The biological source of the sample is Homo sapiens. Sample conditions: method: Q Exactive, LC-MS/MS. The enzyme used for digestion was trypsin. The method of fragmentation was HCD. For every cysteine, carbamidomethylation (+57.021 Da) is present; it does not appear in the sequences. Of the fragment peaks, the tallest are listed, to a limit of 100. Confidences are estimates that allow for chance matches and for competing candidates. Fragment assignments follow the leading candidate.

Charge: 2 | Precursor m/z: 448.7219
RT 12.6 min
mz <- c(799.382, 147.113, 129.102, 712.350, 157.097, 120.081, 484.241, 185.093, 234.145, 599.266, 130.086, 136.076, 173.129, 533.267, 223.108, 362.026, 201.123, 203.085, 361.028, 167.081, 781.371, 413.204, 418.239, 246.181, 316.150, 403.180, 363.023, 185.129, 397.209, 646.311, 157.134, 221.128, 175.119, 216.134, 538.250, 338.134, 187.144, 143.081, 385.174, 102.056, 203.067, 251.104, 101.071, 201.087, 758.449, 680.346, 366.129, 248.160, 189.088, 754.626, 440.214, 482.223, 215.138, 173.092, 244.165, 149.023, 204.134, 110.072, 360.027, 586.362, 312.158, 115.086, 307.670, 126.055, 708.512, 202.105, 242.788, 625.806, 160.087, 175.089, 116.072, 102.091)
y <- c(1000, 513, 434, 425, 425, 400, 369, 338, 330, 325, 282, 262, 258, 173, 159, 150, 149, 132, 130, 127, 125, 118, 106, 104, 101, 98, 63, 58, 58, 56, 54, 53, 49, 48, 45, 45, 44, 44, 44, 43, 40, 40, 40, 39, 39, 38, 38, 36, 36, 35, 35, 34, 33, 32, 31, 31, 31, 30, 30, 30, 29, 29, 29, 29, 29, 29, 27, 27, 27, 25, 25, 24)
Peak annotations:
mz,ion
147.113,y1 +K
234.145,y2 +S
397.209,y3 +Y
484.241,y4 +S
599.266,y5 +D
712.350,y6 +I
799.382,y7 +S
185.093,b2 +PS
413.204,b4 +ID
129.102,y1-H2O
130.086,y1-NH3
216.134,y2-H2O
781.371,y7-H2O
167.081,b2-H2O
482.223,b5-H2O
157.097,a2
173.129,int SI-CO
201.123,int SI
203.067,int DS
223.108,int SY-CO
251.104,int SY
316.150,int SID
338.134,int SYS
366.129,int DSY
403.180,int SIDS
136.076,immonium Y
Match: PSIDSYSK (99%)
Calculated mass: 895.4287 Da | Precursor error: +0.6 ppm | Matched intensity: 70% | Bond coverage: 7 of 7 | Source protein: ATP-dependent translocase ABCB1 (ABCB1, P08183) | Location: 373-380 | Taxon: Homo sapiens | Neutral mass: 895.429 Da